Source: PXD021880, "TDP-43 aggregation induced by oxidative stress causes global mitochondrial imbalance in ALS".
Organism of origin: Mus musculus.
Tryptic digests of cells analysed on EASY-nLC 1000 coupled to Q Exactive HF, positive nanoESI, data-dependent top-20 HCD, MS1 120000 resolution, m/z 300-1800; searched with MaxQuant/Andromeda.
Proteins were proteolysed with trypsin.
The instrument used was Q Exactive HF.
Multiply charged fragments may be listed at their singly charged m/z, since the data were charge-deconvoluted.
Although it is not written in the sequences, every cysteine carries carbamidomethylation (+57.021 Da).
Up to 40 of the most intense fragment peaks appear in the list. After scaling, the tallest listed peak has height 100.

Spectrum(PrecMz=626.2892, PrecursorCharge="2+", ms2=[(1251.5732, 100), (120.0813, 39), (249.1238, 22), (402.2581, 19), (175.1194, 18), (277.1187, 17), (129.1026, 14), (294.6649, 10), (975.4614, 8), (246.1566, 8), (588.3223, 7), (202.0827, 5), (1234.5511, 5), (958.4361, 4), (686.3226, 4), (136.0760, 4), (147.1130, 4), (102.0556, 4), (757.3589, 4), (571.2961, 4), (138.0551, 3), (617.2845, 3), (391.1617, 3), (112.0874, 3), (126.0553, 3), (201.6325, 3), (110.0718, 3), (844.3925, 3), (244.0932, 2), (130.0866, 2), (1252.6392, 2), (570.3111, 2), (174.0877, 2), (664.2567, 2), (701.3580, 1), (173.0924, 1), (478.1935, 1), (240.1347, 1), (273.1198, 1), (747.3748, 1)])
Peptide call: FENSADADRAR - 99%
Mods: none
Calculated monoisotopic mass: 1250.5640 Da
Error: -0.1 ppm
Cleavage: one end was not made by the enzyme
Matched peaks: immonium E (102.0556); immonium R-NH3 (112.0874); immonium F (120.0813); internal-NS-CO (174.0877); y1 (175.1194); internal-NS (202.0827); internal-EN (244.0932); y2 (246.1566); a2 (249.1238); internal-NSA (273.1198); b2 (277.1187); y5(2+) (294.6649); b3 (391.1617); y3 (402.2581); b4 (478.1935); y5-H2O (570.3111); y5-NH3 (571.2961); y5 (588.3223); precursor-H2O(2+) (617.2845); b6 (664.2567); y6-NH3 (686.3226); y7-NH3 (757.3589); y8-NH3 (844.3925); y9-NH3 (958.4361); y9 (975.4614); precursor (1251.5732)